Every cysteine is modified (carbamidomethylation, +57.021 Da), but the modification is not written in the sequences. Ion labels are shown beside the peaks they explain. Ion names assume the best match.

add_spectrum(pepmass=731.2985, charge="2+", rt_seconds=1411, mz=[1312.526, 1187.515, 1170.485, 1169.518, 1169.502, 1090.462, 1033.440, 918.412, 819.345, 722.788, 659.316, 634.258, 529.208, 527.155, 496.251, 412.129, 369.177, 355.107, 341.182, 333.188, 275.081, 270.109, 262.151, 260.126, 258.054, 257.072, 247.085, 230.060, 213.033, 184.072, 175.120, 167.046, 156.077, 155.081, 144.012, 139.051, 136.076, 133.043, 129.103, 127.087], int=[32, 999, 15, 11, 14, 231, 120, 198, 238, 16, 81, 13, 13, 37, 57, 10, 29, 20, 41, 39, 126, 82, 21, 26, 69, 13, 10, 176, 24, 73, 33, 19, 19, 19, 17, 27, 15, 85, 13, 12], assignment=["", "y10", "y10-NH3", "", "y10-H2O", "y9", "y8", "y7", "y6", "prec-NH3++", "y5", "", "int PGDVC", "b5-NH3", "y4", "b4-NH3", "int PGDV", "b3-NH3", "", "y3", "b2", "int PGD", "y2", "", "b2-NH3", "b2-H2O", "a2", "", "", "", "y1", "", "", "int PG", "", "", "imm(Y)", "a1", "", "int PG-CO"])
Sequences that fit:
#1 CNPGDVCYYASR, probability 0.99
Modifications: only the fixed ones; Calculated mass: 1460.5813 Da; Mass error: +0.8 ppm; Intensity explained: 84%; Bonds covered: 10 of 11; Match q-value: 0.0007; Protein's organism: Homo sapiens; Precursor neutral mass: 1460.582 Da; Specificity: one end was not made by the enzyme; Order not shown by the fragments: C1-N2

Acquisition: The analysed material came from Homo sapiens. Conditions of this sample: material: laser-microdissected glomeruli (FFPE kidney biopsy). Protease for the digest: trypsin.